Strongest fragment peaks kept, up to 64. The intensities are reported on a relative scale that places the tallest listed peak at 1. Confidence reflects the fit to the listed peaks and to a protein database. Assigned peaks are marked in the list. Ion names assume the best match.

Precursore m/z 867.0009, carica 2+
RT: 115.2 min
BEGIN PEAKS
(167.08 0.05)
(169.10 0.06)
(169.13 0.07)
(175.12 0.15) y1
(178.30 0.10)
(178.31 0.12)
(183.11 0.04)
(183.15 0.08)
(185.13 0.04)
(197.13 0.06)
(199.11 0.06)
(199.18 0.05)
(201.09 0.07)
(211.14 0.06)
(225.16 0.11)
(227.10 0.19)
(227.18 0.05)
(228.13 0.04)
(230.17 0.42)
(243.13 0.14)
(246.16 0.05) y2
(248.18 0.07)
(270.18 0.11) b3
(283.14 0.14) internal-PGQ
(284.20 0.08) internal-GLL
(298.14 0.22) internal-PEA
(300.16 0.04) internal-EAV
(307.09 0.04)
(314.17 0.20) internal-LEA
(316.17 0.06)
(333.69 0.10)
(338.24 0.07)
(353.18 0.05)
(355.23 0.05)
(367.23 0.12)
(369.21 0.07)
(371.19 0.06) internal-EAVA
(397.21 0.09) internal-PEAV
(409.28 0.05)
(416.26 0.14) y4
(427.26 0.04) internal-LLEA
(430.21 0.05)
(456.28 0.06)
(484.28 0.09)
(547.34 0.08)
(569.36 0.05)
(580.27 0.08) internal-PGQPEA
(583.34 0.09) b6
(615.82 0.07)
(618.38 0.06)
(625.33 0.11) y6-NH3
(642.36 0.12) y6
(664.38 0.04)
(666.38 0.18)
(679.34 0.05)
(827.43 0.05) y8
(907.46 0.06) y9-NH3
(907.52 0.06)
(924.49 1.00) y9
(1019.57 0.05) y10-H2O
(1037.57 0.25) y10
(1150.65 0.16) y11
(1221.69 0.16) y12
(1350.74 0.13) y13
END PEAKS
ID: VGLLEALLPGQPEAVAR, probability 99%
PTMs: none
Chemical formula: C78H133N21O23
Mass error: -0.6 ppm
Intensity explained: 52%
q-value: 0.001
Observed mass: 1731.987 Da
Stretches of unproven order: V1-L3, G10-Q11, P12-E13, A14-V15

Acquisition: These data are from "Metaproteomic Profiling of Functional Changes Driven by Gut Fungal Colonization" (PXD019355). Organism: Mus musculus. The sample: material: jejunal tissue. The proteins underwent trypsin digestion. Fragmentation by HCD; spectra measured on Orbitrap Fusion Lumos.